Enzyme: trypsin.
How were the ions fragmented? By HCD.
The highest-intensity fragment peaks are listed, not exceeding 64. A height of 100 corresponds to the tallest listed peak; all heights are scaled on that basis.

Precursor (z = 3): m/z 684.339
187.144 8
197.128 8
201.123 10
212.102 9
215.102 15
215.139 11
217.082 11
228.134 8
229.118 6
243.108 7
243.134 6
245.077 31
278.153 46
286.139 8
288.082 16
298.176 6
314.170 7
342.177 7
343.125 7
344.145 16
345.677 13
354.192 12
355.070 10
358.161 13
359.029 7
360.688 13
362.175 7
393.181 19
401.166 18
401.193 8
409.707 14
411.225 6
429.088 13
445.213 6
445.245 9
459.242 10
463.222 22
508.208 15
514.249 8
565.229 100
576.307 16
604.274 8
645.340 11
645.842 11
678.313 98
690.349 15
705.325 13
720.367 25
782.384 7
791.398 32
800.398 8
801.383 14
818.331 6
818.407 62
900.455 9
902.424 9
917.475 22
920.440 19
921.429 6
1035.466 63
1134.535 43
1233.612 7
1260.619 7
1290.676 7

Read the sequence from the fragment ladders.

For precursor m/z 684.339 and charge 3+: neutral mass 2049.995 Da.

With water plus a proton (19.018) as the starting point, the y ladder from the C-terminus reads:
y2 278.153: +259.135 = a gap that fits K + M (order open)
y3 393.181: +115.028 = D
y4 508.208: +115.027 = D
y5 565.229: +57.021 = G
y6 678.313: +113.084 = L/I
y7 791.398: +113.085 = L/I
y8 920.440: +129.042 = E
y9 1035.466: +115.026 = D
y10 1134.535: +99.069 = V
y11 1233.612: +99.077 = V
Spacing between the final y ion and MH+: 817.39 = a stretch of undetermined residues

b series from the N-terminal end, starting value H+ (1.007):
b2 215.139: +214.132 = a gap that fits L/I + T (order open)
b4 463.222: +248.083 = a gap that fits M(+15.99) + T (order open)
b5 576.307: +113.085 = L/I
b6 690.349: +114.042 = N
b7 818.407: +128.058 = Q
b8 917.475: +99.068 = V
b(n) 1260.619: +343.144 = a stretch of undetermined residues

These steps get as far as [214.132][248.083]LNQVVDELLGDD[259.135], leaving the gaps open. L stands for leucine or isoleucine, which have the same mass.

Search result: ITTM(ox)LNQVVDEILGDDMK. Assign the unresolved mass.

IT accounts for the 214.132 gap (calc. 214.132).
TM(ox) accounts for the 248.083 gap (calc. 248.083).
MK accounts for the 259.135 gap (calc. 259.135).
Peptide mass: 2049.996 Da (calculated).

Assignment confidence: near certain
Annotated peaks: a2 (187.14), b2-H2O (197.13), VD internal (215.10), b2 (215.14), DE-CO internal (217.08), LN internal (228.13), NQ internal (243.11), EI internal (243.13), DE internal (245.08), y2 (278.15), LGD internal (286.14), GDD internal (288.08), b3-H2O (298.18), VVD internal (314.17), NQV internal (342.18), VDE internal (344.15), DEI internal (358.16), TM(ox)L internal (362.18), y3 (393.18), LGDD internal (401.17), b4-H2O (445.21), b4 (463.22), y4 (508.21), y5 (565.23), b5 (576.31), y6 (678.31), b6 (690.35), y7 (791.40), b7-H2O (800.40), b7-NH3 (801.38), b7 (818.41), b8-NH3 (900.46), y8-H2O (902.42), b8 (917.48), y8 (920.44), y9 (1035.47), y10 (1134.54), y11 (1233.61), b11 (1260.62)